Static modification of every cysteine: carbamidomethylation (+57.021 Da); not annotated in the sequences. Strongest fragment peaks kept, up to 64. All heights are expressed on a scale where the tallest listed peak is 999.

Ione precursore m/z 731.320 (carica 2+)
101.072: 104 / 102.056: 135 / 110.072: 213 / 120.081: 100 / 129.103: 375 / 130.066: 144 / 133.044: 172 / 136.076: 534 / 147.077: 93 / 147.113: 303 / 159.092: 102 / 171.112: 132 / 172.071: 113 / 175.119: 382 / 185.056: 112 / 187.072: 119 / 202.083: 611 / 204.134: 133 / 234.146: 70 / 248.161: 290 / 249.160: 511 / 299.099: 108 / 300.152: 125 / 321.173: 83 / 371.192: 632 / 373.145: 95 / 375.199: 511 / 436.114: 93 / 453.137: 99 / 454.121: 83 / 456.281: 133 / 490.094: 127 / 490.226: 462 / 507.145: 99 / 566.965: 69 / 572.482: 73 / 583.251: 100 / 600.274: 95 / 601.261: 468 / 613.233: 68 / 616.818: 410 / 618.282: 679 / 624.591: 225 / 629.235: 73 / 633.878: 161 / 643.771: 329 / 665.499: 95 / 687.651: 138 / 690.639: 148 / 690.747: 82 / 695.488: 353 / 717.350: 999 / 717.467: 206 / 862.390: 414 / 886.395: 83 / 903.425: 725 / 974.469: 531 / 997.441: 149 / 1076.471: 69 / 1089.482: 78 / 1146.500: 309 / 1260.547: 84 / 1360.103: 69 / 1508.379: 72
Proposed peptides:
#1 SNNGDAWVQDGNGK	0.99
Matched intensity: 49%
Bond coverage: 11 of 13
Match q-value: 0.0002
Organism: Trypanosoma brucei
Order not shown by the fragments: S1-N2, G11-N12
Annotated peaks: {"101.072": "Imm-Q", "129.103": "y1-18", "147.113": "y1", "159.092": "Imm-W", "172.071": "internal-NG", "185.056": "b2-17", "187.072": "internal-DA", "202.083": "b2", "204.134": "y2", "299.099": "b3-17", "373.145": "b4", "375.199": "y4", "490.226": "y5", "600.274": "y6-18", "601.261": "y6-17", "618.282": "y6", "717.350": "y7", "886.395": "y8-17", "903.425": "y8", "974.469": "y9", "1089.482": "y10", "1146.500": "y11", "1260.547": "y12"}

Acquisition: Biological source: Trypanosoma brucei. Conditions of this sample: material: cells; time: bloodstream form. Cleaved with trypsin. Instrument for these spectra: Q Exactive. Charge deconvolution was applied to those fragments whose charge was readable.